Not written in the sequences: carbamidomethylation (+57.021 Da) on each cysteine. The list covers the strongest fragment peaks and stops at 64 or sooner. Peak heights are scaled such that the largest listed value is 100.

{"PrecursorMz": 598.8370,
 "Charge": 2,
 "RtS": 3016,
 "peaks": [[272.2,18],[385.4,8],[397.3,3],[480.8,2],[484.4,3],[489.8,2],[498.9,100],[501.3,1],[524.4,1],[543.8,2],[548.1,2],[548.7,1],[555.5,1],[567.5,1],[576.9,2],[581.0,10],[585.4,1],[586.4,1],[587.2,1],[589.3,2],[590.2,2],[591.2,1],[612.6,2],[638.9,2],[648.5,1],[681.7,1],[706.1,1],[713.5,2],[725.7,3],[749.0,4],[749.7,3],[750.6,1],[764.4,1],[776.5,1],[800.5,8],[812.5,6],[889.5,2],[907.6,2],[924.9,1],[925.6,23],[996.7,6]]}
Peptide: AEPVSTQVIPR
Confidence: firm, 99%
PTMs: none; Formula: C52H89N15O17; Error: +2.8 ppm; Share of listed intensity explained: 73%; Cleavages seen: 4 of 10
What each peak is:
y2	272.2
y3	385.4
b4	397.3
y9²⁺	498.9
y7	800.5
b8	812.5
b9-H2O	907.6
b9	925.6
y9	996.7

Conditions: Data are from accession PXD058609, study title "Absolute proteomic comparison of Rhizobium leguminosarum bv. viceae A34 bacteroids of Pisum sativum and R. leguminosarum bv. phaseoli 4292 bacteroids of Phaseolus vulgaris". Experimental condition: material: root nodule bacteroids. Protease used: trypsin. Spectra from LTQ Orbitrap, fragmentation method CID. MS2 resolution: low (0.5 m/z tolerance).